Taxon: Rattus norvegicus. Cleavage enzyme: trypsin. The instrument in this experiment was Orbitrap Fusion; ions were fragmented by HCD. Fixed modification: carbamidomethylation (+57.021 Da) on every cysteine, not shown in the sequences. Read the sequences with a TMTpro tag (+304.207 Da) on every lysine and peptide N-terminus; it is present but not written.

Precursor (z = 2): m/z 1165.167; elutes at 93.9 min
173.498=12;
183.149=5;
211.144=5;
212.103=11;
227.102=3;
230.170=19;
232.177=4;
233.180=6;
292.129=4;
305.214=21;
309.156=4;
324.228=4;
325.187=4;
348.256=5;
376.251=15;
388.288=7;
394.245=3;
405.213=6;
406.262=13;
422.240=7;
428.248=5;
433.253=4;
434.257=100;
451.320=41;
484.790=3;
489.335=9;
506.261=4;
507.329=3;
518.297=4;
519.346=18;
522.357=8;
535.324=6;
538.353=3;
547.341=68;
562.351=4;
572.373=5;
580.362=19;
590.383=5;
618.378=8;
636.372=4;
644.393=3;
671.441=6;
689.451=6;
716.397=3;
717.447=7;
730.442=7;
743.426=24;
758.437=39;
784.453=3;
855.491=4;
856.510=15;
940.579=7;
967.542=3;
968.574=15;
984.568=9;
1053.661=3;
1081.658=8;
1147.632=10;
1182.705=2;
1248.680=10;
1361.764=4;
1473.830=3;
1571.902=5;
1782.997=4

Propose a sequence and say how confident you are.
ELPNPLLTYQLYEK (confidence 99%)

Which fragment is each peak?
183.149 = internal-LP-28, 211.144 = internal-LP, 212.103 = internal-PN, 292.129 = internal-YQ, 305.214 = intact tag, 309.156 = internal-PNP, 324.228 = internal-PLL, 325.187 = internal-LPN, 405.213 = internal-YQL, 406.262 = a1, 422.240 = internal-LPNP, 434.257 = b1, 451.320 = y1, 506.261 = internal-LTYQ, 519.346 = a2, 535.324 = internal-PNPLL, 547.341 = b2, 562.351 = y2-18, 580.362 = y2, 636.372 = internal-PNPLLT, 644.393 = b3, 716.397 = internal-PLLTYQ, 730.442 = a4, 743.426 = y3, 758.437 = b4, 855.491 = b5, 856.510 = y4, 940.579 = a6, 967.542 = y5-17, 968.574 = b6, 984.568 = y5, 1053.661 = a7, 1081.658 = b7, 1147.632 = y6, 1182.705 = b8, 1248.680 = y7, 1361.764 = y8, 1473.830 = b10, 1571.902 = y10, 1782.997 = y12

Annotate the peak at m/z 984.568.
The ion at m/z 984.568 is y5, corresponding to the last 5 residues (QLYEK), charge 1+.

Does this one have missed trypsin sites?
There are none.

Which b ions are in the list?
b1, b2, b3, b4, b5, b6, b7, b8 and b10.

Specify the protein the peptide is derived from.
Rho GTPase activating protein 32 (Arhgap32, A0ABK0LN08), residues 477 to 490; it is shared, with other genes numbering 1.